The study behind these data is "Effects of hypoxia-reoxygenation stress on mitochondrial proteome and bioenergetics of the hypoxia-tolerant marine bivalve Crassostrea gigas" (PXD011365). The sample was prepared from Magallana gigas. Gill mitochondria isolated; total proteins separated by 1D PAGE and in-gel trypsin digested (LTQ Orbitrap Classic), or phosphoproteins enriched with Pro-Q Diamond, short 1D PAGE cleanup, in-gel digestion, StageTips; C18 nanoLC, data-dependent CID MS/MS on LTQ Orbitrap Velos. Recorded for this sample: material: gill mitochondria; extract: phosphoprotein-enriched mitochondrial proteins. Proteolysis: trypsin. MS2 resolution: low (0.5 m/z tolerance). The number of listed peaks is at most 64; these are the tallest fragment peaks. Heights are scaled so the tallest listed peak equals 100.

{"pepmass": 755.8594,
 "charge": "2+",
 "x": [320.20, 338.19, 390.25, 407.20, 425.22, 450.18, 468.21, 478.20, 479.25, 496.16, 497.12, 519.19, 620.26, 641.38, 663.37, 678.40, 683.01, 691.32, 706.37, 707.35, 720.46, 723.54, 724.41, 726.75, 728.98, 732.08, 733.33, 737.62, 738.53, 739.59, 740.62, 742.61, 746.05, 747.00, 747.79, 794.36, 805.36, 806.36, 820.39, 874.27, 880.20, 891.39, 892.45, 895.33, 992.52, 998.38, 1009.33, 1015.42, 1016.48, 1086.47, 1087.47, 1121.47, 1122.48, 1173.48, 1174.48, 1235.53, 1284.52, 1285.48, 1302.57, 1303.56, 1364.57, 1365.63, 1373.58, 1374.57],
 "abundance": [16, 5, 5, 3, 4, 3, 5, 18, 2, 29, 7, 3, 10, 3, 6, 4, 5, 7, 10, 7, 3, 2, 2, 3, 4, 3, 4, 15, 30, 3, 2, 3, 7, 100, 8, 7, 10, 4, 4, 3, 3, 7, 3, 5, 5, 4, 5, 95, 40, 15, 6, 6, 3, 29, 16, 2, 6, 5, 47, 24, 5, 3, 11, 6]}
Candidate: HAESAPINATENEK (prob. 99%)
Molecular formula: C62H99N19O25 | Precursor mass error: -1.1 ppm | Share of listed intensity explained: 80% | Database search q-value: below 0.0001 | Observed mass: 1509.704 Da
What each peak is: 390.25 [y(3) +NEK] | 519.19 [y(4) +E] | 620.26 [y(5) +T] | 691.32 [y(6) +A] | 805.36 [y(7) +N] | 1015.42 [y(9) +PI] | 1086.47 [y(10) +A] | 1173.48 [y(11) +S] | 1302.57 [y(12) +E] | 1373.58 [y(13) +A] | 338.19 [b(3) +HAE] | 425.22 [b(4) +S] | 496.16 [b(5) +A] | 706.37 [b(7) +PI] | 820.39 [b(8) +N] | 891.39 [b(9) +A] | 992.52 [b(10) +T] | 1121.47 [b(11) +E] | 1235.53 [b(12) +N] | 1364.57 [b(13) +E] | 998.38 [y(9)-17] | 1284.52 [y(12)-18] | 320.20 [b(3)-18] | 407.20 [b(4)-18] | 478.20 [b(5)-18] | 874.27 [b(9)-17] | 468.21 [a(5)] | 747.00 [precursor-18^2] | 479.25 [b(5)-18 M+1] | 497.12 [b(5) M+1] | 806.36 [y(7) M+1] | 892.45 [b(9) M+1] | 1016.48 [y(9) M+1] | 1087.47 [y(10) M+1] | 1122.48 [b(11) M+1] | 1174.48 [y(11) M+1] | 1303.56 [y(12) M+1] | 1365.63 [b(13) M+1] | 1374.57 [y(13) M+1]